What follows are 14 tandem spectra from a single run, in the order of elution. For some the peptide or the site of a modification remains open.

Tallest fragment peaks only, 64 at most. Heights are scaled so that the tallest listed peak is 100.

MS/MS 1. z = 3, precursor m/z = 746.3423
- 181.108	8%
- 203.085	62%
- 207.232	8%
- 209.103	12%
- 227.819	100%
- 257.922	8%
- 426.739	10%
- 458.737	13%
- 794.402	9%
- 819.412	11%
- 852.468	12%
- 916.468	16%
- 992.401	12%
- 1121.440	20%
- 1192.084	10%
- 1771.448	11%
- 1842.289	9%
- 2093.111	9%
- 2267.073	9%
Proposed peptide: VFDREDDDELSPGVNQM[+15.9949]VR [60%]
Ions assigned:
- y8-CH4SO++, 426.739
- y8++, 458.737
- y7, 819.412
- y8-CH4SO, 852.468
- y8, 916.468
- b8, 992.401
- b9, 1121.440

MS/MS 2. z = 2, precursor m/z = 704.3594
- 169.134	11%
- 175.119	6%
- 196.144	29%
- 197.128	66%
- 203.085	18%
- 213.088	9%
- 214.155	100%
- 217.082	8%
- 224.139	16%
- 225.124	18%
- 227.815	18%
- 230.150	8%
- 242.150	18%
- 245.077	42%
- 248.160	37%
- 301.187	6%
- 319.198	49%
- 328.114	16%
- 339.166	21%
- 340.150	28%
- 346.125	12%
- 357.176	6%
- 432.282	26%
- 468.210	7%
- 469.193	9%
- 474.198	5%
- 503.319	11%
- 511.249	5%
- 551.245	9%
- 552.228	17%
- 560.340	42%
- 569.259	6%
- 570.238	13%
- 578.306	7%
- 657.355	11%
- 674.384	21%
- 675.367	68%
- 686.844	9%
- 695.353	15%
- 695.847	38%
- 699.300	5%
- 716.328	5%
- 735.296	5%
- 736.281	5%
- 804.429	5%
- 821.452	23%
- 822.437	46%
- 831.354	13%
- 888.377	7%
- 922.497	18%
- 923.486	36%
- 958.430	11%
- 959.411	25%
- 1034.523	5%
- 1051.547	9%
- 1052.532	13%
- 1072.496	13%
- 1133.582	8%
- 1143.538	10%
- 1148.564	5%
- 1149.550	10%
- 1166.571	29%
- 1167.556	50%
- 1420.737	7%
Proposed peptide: QIDETFNGAIATK [99%]
Chemical formula: C61H98N16O22
Calculated mass: 1406.7042 Da
Bond coverage: 10 of 12
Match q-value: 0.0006
Residues the ladder does not order: Q1-I2, T12-K13
Ions assigned:
- a2, 214.155
- internal-DE-CO, 217.082
- b2-H2O, 224.139
- b2-NH3, 225.124
- y2-H2O, 230.150
- b2, 242.150
- internal-DE, 245.077
- y2, 248.160
- y3-H2O, 301.187
- y3, 319.198
- internal-DET-H2O, 328.114
- b3-H2O, 339.166
- b3-NH3, 340.150
- internal-DET, 346.125
- b3, 357.176
- y4, 432.282
- b4-H2O, 468.210
- b4-NH3, 469.193
- y5, 503.319
- y6, 560.340
- b5-H2O, 569.259
- b5-NH3, 570.238
- y7-NH3, 657.355
- y7, 674.384
- precursor-H2O++, 695.353
- precursor-NH3++, 695.847
- b6-H2O, 716.328
- y8-NH3, 804.429
- y8, 821.452
- b7-NH3, 831.354
- b8-NH3, 888.377
- y9, 922.497
- b9-H2O, 958.430
- b9-NH3, 959.411
- y10-NH3, 1034.523
- y10, 1051.547
- b10-NH3, 1072.496
- b11-NH3, 1143.538
- y11-H2O, 1148.564
- y11-NH3, 1149.550
- y11, 1166.571

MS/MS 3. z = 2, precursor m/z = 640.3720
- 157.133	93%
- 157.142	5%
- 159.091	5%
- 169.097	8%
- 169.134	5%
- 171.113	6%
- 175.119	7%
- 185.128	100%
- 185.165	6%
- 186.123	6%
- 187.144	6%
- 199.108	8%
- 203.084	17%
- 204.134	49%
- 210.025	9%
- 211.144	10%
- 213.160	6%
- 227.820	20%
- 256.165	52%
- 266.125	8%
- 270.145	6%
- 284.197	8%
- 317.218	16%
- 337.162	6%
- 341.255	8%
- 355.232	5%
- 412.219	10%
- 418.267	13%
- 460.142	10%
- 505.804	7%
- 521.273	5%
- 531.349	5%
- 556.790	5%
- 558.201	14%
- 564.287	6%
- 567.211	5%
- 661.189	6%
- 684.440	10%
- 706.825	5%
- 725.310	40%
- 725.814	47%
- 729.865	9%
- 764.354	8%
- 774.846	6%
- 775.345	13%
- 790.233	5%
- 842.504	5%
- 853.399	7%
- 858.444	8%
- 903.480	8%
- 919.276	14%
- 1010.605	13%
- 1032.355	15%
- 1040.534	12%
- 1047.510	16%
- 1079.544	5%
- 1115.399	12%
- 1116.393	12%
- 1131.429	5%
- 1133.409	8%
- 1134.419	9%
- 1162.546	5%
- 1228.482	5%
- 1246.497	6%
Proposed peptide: TPAPASAPVLLSR [90%]
Chemical formula: C57H98N16O17
Calculated mass: 1278.7296 Da
Bond coverage: 5 of 12
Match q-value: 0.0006
Residues the ladder does not order: T1-P2, P4-A5, S6-A7, P8-S12
Ions assigned:
- a2, 171.113
- y1, 175.119
- b2, 199.108
- b3, 270.145
- y10++, 505.804
- y6, 684.440
- y8, 842.504
- y10, 1010.605

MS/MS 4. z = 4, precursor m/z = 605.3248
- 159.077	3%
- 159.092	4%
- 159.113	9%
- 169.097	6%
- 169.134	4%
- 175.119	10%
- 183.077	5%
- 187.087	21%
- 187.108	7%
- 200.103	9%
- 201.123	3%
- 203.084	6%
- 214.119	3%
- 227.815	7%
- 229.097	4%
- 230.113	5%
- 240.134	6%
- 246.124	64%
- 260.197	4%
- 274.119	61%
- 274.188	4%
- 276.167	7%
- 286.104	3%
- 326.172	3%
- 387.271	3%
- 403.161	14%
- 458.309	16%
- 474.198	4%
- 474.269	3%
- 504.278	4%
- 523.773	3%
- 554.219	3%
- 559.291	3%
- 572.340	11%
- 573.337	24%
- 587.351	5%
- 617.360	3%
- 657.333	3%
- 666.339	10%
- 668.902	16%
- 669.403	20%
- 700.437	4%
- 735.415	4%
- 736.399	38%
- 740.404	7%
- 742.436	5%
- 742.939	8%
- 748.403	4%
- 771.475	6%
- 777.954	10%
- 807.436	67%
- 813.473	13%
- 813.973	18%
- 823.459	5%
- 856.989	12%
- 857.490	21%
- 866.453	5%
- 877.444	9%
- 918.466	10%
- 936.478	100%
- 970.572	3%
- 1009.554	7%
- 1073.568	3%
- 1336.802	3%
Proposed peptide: HTTQNLTIHAVDPENNFLLIK [60%]
Ions assigned:
- y2, 260.197
- b9++, 523.773
- b10++, 559.291
- b12-H2O++, 657.333
- b12++, 666.339
Likely co-fragmented peptide: SWEAYDAIVR/2 at m/z 605.30, with y1 175.119, b2 274.119, y2 274.188, y3 387.271, b3 403.161, y4 458.309, b4 474.198, y5 573.337, y6 736.399, y7 807.436, y8 936.478

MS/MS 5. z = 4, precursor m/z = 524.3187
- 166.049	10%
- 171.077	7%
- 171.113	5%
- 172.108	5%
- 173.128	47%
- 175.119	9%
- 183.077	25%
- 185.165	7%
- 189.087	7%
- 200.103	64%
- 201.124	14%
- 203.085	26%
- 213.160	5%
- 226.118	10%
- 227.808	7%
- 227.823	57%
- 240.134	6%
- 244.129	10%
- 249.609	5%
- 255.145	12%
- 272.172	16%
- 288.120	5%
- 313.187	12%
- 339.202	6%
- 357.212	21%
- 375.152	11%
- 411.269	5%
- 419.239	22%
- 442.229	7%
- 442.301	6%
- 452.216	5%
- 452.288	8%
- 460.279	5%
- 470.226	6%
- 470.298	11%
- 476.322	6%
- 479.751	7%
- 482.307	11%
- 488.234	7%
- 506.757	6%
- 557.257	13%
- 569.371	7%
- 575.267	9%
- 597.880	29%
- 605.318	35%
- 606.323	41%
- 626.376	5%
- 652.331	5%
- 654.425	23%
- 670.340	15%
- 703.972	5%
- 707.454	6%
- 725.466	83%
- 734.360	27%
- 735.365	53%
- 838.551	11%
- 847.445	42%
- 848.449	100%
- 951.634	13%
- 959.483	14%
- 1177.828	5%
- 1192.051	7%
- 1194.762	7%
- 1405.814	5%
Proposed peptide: SLSTADLVIGSVLIPGKKAPK [90%]
Chemical formula: C95H168N24O28
Calculated mass: 2093.2460 Da
Bond coverage: 8 of 20
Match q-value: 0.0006
Residues the ladder does not order: S1-L2, S3-D6, L7-V8, S11-V12, P15-K21
Ions assigned:
- a2, 173.128
- b2, 201.124
- internal-GSV-H2O, 226.118
- internal-GSV, 244.129
- internal-TAD, 288.120
- internal-VIGS, 357.212
- internal-STAD, 375.152
- y8-NH3++, 411.269
- b5-H2O, 442.229
- y9++, 476.322
- internal-PGKKA, 482.307
- b6-H2O, 557.257
- y11++, 569.371
- b6, 575.267
- y12++, 597.880
- y13++, 654.425
- b7-H2O, 670.340
- y7, 725.466
- y8, 838.551
- y9, 951.634
- y12, 1194.762

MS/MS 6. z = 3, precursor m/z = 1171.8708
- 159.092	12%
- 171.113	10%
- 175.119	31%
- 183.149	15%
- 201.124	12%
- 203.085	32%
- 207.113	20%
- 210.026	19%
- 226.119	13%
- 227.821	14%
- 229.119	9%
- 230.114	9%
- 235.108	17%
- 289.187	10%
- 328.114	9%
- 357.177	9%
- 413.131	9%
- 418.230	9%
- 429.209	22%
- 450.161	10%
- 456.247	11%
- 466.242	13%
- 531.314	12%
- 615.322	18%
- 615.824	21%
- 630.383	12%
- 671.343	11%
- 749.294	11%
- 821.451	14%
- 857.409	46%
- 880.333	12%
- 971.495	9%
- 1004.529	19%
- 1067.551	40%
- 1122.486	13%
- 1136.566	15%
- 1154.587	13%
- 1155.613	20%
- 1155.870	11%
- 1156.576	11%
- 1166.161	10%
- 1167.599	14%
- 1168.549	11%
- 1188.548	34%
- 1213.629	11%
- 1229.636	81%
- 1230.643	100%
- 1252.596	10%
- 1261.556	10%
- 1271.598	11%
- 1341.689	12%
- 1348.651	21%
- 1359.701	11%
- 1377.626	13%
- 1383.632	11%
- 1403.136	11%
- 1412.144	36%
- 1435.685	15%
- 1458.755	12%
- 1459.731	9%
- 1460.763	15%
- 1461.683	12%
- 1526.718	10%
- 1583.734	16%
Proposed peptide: AYLDEVGGTSWADRVEEAESPDAEDLLEFSGR [90%]
Chemical formula: C151H225N39O58
Calculated mass: 3512.5856 Da
Bond coverage: 11 of 31
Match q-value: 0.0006
Residues the ladder does not order: A1-Y2, D4-E5, G8-E19, P21-D22, A23-D25, L26-E28, F29-G31
Ions assigned:
- imm W, 159.092
- y1, 175.119
- a2, 207.113
- b2, 235.108
- y4, 466.242
- y7, 821.451
- y10, 1136.566
- y12, 1348.651
- y25++, 1383.632
- y26-H2O++, 1403.136
- y26++, 1412.144
- y13, 1435.685
- y27++, 1461.683
- y29++, 1583.734

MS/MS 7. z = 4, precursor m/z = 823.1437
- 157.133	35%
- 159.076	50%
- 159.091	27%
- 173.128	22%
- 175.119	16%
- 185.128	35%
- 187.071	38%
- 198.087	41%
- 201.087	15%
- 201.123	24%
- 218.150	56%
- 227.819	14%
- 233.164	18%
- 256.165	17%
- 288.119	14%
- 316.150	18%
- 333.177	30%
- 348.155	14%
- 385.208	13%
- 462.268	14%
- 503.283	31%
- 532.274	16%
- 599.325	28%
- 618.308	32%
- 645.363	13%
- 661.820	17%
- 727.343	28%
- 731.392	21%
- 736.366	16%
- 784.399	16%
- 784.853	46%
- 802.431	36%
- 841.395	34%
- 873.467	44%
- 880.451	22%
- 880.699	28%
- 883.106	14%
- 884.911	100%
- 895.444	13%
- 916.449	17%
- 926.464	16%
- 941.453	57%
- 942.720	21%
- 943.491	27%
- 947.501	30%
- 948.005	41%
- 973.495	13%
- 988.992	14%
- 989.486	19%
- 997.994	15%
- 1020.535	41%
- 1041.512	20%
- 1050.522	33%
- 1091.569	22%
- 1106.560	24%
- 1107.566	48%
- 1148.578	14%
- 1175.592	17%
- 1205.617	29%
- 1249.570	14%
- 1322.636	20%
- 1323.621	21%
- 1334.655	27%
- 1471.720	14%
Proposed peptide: ALAEFLFGDEDSLISLDMSEYSEKHTVSR [99%]
Chemical formula: C144H221N35O51S
Calculated mass: 3288.5496 Da
Bond coverage: 20 of 28
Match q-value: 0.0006
Residues the ladder does not order: A1-L2, G8-D11, S22-K24, T26-S28
Ions assigned:
- a2, 157.133
- y1, 175.119
- b2, 185.128
- b3, 256.165
- internal-DSL, 316.150
- internal-AEF, 348.155
- b4, 385.208
- y4, 462.268
- b5, 532.274
- y5, 599.325
- y10++, 618.308
- b6, 645.363
- y11++, 661.820
- y12++, 727.343
- y13++, 784.853
- y14++, 841.395
- y15++, 884.911
- y8-NH3, 926.464
- y16++, 941.453
- y8, 943.491
- y17-H2O++, 988.992
- y17-NH3++, 989.486
- y17++, 997.994
- y18++, 1041.512
- y9, 1106.560
- y22++, 1249.570
- y11, 1322.636

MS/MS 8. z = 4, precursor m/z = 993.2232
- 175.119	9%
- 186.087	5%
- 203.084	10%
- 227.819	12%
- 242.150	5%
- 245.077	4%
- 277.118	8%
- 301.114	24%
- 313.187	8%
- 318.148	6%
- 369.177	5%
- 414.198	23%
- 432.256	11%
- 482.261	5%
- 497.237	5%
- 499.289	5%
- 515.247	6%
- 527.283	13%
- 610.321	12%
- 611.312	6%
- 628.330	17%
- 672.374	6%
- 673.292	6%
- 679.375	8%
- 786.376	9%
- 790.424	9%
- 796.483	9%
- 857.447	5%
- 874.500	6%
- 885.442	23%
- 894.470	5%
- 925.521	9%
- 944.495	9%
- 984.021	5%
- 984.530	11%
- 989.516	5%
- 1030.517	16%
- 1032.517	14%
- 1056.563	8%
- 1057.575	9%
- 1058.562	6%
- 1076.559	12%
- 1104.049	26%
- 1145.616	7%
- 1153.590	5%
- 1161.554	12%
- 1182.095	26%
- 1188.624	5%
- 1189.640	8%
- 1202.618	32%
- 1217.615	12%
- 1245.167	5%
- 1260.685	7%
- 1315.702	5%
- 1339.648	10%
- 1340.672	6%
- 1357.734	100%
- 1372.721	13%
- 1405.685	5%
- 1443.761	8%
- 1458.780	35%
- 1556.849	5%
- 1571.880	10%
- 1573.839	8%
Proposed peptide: TREGNDLVFEMDEAGVFGDTALVFGQMDEPPGTRLR [90%]
Chemical formula: C171H265N47O58S2
Calculated mass: 3968.8673 Da
Bond coverage: 15 of 35
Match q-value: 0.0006
Residues the ladder does not order: T1-D6, D12-E13, G18-D19, T20-D28, P30-L35
Ions assigned:
- y1, 175.119
- internal-EGN, 301.114
- b6, 673.292
- b7, 786.376
- y7, 796.483
- a8, 857.447
- b8, 885.442
- y8, 925.521
- y17++, 944.495
- y19++, 1030.517
- b9, 1032.517
- y20++, 1104.049
- y21++, 1153.590
- b10, 1161.554
- y22++, 1182.095
- y23++, 1217.615
- y25++, 1339.648

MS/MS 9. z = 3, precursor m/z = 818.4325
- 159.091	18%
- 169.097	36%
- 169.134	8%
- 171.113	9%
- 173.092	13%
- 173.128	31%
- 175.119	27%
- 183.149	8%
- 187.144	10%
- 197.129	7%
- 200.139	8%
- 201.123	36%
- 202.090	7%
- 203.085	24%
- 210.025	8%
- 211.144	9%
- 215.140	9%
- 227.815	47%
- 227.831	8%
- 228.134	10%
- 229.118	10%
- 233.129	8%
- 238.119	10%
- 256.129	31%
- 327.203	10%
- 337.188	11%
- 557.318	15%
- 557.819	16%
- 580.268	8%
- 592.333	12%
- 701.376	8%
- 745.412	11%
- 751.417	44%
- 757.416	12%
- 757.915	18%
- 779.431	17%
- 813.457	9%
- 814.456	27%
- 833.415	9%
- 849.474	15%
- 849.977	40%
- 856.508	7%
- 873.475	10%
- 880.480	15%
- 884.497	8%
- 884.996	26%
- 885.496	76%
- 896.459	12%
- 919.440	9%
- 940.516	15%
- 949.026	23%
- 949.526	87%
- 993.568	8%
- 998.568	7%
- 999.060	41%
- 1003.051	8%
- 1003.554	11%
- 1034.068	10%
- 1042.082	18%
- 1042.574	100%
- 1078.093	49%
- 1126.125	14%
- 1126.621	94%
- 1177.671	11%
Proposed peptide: GAPAAHEVWGNSVAILTGDLLFSK [60%]
Ions assigned:
- imm W, 159.091
- b12-H2O++, 580.268
- y7, 779.431
- y8, 880.480
- b9, 919.440
- y9, 993.568
- y11, 1177.671

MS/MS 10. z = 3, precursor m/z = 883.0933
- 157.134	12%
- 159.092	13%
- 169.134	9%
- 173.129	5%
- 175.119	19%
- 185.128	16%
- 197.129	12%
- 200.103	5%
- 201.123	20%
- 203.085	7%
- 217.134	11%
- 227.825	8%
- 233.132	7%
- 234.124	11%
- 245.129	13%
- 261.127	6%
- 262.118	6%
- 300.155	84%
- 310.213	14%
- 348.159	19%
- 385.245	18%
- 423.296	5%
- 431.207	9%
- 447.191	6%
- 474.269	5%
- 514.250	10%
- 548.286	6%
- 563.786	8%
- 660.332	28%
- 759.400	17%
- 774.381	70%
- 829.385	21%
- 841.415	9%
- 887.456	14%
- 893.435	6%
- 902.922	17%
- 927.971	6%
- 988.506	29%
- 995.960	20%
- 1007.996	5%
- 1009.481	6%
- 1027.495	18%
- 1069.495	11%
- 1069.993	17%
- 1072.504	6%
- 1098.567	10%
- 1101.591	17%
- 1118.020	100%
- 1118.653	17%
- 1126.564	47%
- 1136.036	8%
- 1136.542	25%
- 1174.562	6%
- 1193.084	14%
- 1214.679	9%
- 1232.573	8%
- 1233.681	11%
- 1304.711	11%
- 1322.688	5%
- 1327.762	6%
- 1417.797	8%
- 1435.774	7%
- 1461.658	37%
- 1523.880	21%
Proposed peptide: LADIPFWFPEWAREDPELMER [99%]
Chemical formula: C124H175N29O34S
Calculated mass: 2646.2577 Da
Bond coverage: 11 of 20
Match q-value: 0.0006
Residues the ladder does not order: L1-A2, P9-A12, R13-D15, P16-E17, L18-E20
Ions assigned:
- a2, 157.134
- imm W, 159.092
- y1, 175.119
- b2, 185.128
- b3, 300.155
- internal-PFW, 431.207
- y4, 548.286
- y6, 774.381
- y13++, 829.385
- y14++, 902.922
- y15++, 995.960
- y16++, 1069.495
- y16++ 13C, 1069.993
- y17++, 1118.020
- y9, 1174.562

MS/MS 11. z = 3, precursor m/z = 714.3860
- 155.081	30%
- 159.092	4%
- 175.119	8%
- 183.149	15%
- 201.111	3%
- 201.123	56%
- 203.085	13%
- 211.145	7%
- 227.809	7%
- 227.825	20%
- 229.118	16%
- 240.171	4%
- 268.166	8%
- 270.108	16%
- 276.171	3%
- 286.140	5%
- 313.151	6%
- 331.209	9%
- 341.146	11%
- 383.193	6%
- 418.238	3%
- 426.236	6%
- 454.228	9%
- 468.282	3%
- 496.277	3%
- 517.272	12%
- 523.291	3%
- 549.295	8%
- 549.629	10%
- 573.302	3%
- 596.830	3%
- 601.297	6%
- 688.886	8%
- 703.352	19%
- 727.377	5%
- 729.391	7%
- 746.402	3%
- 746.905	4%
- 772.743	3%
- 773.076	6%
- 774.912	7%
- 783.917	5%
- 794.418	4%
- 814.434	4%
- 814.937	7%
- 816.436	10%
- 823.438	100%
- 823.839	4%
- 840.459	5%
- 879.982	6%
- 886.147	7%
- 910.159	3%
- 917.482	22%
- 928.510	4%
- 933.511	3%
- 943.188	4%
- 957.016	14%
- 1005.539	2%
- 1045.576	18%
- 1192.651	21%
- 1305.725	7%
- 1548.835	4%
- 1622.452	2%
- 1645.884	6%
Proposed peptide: DLGPLPGDALFKTLWGEGVR [99%]
Chemical formula: C99H153N25O28
Calculated mass: 2140.1317 Da
Bond coverage: 16 of 19
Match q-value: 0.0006
Residues the ladder does not order: D1-L2, G16-E17, G18-V19
Ions assigned:
- internal-GP, 155.081
- imm W, 159.092
- y1, 175.119
- internal-PL-CO, 183.149
- a2, 201.123
- internal-PL, 211.145
- b2, 229.118
- internal-LGP, 268.166
- internal-PGD, 270.108
- internal-FK, 276.171
- b3, 286.140
- y3, 331.209
- internal-PGDA, 341.146
- b4, 383.193
- internal-PGDAL, 454.228
- a5, 468.282
- b5, 496.277
- y5, 517.272
- y9++, 523.291
- y10++, 596.830
- internal-PGDALF, 601.297
- y12++, 688.886
- y6, 703.352
- y13++, 746.402
- y13++ 13C, 746.905
- y14++, 774.912
- y15-H2O++, 814.434
- y15-H2O++ 13C, 814.937
- y7, 816.436
- y15++, 823.438
- y16++, 879.982
- y8, 917.482
- y17++, 928.510
- y18++, 957.016
- y9, 1045.576
- y10, 1192.651
- y11, 1305.725
- y14, 1548.835
- y15, 1645.884

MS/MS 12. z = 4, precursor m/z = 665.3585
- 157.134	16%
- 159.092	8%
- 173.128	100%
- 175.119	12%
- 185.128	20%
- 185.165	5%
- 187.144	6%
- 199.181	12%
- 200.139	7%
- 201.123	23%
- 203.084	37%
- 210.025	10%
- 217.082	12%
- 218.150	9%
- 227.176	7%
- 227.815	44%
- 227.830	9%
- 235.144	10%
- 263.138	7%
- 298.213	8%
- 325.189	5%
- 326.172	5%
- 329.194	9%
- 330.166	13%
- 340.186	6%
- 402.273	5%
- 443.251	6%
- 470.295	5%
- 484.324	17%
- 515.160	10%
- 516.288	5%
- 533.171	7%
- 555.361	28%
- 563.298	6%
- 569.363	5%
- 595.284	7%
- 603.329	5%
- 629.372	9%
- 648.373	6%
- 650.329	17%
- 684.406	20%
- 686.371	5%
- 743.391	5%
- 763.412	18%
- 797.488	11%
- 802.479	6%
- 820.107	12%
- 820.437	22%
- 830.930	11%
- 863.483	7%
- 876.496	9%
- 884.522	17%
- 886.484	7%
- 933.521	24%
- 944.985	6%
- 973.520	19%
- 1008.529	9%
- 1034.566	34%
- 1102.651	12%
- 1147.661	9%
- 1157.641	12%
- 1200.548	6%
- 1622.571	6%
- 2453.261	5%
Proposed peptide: SISELIKDIGDDSKAIAEEELALAK [90%]
Chemical formula: C115H196N28O43
Calculated mass: 2657.4011 Da
Bond coverage: 7 of 24
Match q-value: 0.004
Residues the ladder does not order: S1-I2, S3-I6, K7-D8, I9-K14, A15-I16, A17-L21, A22-L23, A24-K25
Ions assigned:
- a2, 173.128
- y2-H2O, 200.139
- b2, 201.123
- y2, 218.150
- internal-LAL, 298.213
- internal-ISE, 330.166
- y4, 402.273
- internal-ISEL, 443.251
- internal-LIKD, 470.295
- y23+++, 820.107
- y23+++ 13C, 820.437
- b8, 886.484
- y9, 973.520
- y19++, 1008.529
- y11, 1157.641

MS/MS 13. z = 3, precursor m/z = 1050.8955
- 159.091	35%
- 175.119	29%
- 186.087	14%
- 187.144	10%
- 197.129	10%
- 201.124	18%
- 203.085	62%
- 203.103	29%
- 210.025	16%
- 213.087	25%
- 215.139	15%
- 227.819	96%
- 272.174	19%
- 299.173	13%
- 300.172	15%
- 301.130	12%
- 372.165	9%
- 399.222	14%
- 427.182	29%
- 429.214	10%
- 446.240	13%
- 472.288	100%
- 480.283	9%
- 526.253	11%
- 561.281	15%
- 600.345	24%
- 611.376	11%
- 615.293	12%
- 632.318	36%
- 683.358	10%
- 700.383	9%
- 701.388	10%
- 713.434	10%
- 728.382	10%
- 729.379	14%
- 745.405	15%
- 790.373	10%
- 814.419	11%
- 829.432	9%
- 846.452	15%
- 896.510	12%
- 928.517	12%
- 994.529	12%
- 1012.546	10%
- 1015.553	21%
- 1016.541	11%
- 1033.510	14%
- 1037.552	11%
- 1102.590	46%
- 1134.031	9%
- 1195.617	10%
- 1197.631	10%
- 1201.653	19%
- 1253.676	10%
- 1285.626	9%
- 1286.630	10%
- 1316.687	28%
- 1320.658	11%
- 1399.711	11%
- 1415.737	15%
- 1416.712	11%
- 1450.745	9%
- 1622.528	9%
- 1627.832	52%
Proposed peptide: LWSQPSITVIGLDIPDVDVSSNTLQPSLR [90%]
Chemical formula: C140H228N36O46
Calculated mass: 3149.6608 Da
Bond coverage: 13 of 28
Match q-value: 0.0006
Residues the ladder does not order: L1-W2, S3-V9, I10-I14, P15-D16, N22-T23, P26-L28
Ions assigned:
- imm W, 159.091
- y1, 175.119
- a2, 272.174
- b2, 300.172
- internal-PSIT, 399.222
- internal-PDVD, 427.182
- y4, 472.288
- internal-PDVDV, 526.253
- y5, 600.345
- internal-PSITVI, 611.376
- y6, 713.434
- y15++, 814.419
- y8, 928.517
- b9-H2O, 994.529
- b9, 1012.546
- y9, 1015.553
- y10, 1102.590
- y11, 1201.653
- y12, 1316.687
- y13, 1415.737
- y15, 1627.832

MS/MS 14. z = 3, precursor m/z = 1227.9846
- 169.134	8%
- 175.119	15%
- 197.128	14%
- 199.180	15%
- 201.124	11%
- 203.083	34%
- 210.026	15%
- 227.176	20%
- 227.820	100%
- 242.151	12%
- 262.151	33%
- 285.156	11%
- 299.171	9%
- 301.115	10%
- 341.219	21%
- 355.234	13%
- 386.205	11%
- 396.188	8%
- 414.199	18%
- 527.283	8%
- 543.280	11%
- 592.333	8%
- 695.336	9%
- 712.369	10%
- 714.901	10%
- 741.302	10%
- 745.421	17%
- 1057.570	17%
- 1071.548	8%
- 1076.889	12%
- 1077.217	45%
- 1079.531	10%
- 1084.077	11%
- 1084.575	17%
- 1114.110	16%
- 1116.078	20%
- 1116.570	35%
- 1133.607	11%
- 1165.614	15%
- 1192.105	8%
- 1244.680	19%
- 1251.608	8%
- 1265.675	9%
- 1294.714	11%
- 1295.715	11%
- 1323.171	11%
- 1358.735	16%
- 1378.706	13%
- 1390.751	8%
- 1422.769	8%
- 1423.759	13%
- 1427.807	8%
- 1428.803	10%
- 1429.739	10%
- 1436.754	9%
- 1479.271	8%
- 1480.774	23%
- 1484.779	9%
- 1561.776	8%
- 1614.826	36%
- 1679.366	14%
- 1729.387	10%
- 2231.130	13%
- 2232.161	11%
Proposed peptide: ILVGAPGDDEQVYVLSQELIDAGLRLGDAVVVDSR [60%]
Ions assigned:
- y1, 175.119
- a2, 199.180
- b2, 227.176
- y2, 262.151
- y7, 745.421
- y23++, 1244.680
- y26++, 1422.769
- y14, 1427.807
- y14 13C, 1428.803
- y30++, 1614.826

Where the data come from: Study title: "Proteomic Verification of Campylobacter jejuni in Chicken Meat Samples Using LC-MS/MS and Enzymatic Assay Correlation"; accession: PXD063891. Bacterial colonies isolated from retail chicken meat, screened with a chromogenic hippuricase assay for Campylobacter jejuni, were analysed by shotgun proteomics to verify species identity. Isolates with both positive and negative enzymatic results were included. Sample conditions: material: bacterial colonies isolated from retail chicken meat; medium: selective agar, microaerobic, 37 °C; extract: whole-cell lysate, in-gel trypsin digest. Digested with trypsin. Acquisition was done on Orbitrap Exploris 240.